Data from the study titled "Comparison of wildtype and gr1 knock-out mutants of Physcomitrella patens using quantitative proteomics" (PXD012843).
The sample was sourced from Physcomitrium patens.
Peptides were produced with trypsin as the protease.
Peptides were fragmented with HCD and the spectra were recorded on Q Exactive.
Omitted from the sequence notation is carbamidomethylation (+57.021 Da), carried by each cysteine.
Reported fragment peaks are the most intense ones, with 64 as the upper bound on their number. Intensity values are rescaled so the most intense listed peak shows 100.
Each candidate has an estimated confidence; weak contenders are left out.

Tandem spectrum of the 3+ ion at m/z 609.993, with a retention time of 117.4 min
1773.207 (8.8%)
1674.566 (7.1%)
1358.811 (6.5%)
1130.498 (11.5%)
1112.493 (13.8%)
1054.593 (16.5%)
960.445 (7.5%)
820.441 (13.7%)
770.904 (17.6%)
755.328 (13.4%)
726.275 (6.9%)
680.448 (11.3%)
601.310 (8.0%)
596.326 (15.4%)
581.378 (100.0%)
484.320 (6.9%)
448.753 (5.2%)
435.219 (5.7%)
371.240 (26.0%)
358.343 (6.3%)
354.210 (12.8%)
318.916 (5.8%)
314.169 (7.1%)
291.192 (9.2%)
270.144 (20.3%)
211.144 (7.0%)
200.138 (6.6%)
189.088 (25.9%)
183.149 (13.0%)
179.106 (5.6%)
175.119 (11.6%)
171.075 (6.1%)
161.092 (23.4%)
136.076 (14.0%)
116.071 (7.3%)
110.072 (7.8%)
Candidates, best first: {"TSVVSYHGESTVPLPVR": "near certain, 99%"}
Modified residues: none | Calculated monoisotopic mass: 1826.9527 Da | Intensity explained: 77% | Cleavages seen: 10 of 16 | From protein: FAD-binding FR-type domain-containing protein (LOC112278480, A0A2K1IAC8) | Position in protein: 35-51 | Taxon: Physcomitrium patens
Peak identities: y1 at 175.119, y3 at 371.240, y4 at 484.320, y5 at 581.378, y5++ at 291.192, y6 at 680.448, y10 at 1054.593, y11++ at 596.326, y14++ at 770.904, y15++ at 820.441, b2 at 189.088, b9 at 960.445, y3-NH3 at 354.210, b2-H2O at 171.075, b3-H2O at 270.144, b11-H2O at 1130.498, a2 at 161.092, int. PL-CO at 183.149, int. PL at 211.144, Imm-H at 110.072, Imm-Y at 136.076